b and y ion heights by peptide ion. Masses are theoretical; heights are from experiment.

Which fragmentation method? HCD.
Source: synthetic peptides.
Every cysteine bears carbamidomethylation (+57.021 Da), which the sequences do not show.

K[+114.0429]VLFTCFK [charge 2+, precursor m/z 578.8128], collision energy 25
147.1128 60 y(1)
294.1812 50 y(2)
342.2136 270 b(2)
454.2119 60 y(3)
455.2976 200 b(3)
555.2595 150 y(4)
602.3660 60 b(4)
702.3279 320 y(5)
703.4138 30 b(5)
815.4120 999 y(6)
863.4444 30 b(6)
914.4804 110 y(7)
1010.5128 60 b(7)

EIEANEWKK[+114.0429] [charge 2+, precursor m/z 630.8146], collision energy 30
243.1339 410 b(2)
261.1557 410 y(1)
372.1765 200 b(3)
389.2507 559 y(2)
445.2299 40 y(6)^2
500.7404 120 b(8)^2
509.7513 80 y(7)^2
566.2933 50 y(8)^2
575.3300 659 y(3)
704.3726 400 y(4)
818.4155 749 y(5)
889.4526 709 y(6)
1000.4734 200 b(8)
1018.4952 999 y(7)

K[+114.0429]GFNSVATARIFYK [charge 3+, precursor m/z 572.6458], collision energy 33
147.1128 440 y(1)
300.1666 100 b(2)
310.1761 290 y(2)
324.6586 30 b(5)^2
399.2371 30 y(6)^2
447.2350 150 b(3)
449.7609 60 y(7)^2
457.2445 100 y(3)
485.2794 180 y(8)^2
561.2780 140 b(4)
570.3286 60 y(4)
573.8044 120 b(10)^2
578.3297 200 y(10)^2
635.3511 330 y(11)^2
648.3100 380 b(5)
703.8806 120 b(12)^2
708.8853 460 y(12)^2
726.4297 70 y(5)
737.3961 999 y(13)^2
747.3784 70 b(6)
785.4122 50 b(13)^2
797.4669 160 y(6)
818.4155 50 b(7)
898.5145 400 y(7)
919.4632 220 b(8)
969.5516 859 y(8)
1068.6200 130 y(9)
1155.6521 100 y(10)
1269.6949 40 y(11)